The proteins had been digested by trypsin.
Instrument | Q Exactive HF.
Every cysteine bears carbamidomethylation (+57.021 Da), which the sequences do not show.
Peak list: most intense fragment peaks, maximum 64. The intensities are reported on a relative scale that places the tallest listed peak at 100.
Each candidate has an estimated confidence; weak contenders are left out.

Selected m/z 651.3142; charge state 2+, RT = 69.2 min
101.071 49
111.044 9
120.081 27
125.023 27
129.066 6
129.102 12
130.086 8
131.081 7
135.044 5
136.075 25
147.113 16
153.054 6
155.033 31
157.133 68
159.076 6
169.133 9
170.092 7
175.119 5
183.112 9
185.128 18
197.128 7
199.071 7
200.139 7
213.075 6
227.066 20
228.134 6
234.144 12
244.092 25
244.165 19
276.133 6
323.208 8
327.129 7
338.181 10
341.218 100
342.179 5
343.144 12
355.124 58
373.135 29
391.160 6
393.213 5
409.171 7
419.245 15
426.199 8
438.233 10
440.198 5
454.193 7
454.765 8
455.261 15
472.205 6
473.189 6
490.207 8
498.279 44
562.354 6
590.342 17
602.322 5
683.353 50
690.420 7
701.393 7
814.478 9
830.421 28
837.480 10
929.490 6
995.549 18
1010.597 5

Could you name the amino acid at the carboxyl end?
Lysine, written K.

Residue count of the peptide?
11 residues in total.

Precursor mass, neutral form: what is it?
1300.614 Da = 2 × (m/z − 1.00728).

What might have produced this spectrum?
EDQVFPMNPPK
Confidence: high

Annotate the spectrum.
m/z 341.218: y3
m/z 355.124: b3-H2O
m/z 683.353: y6
m/z 101.071: Q immonium
m/z 373.135: b3
m/z 830.421: y7
m/z 120.081: F immonium
m/z 227.066: b2-H2O
m/z 244.165: y2
m/z 147.113: y1
m/z 455.261: y4
m/z 343.144: int(PMN)
m/z 129.102: y1-H2O
m/z 438.233: y4-NH3
m/z 323.208: y3-H2O
m/z 130.086: y1-NH3
m/z 454.193: b4-H2O
m/z 929.490: y8
m/z 472.205: b4
m/z 440.198: int(PMNP)
m/z 342.179: y6(2+)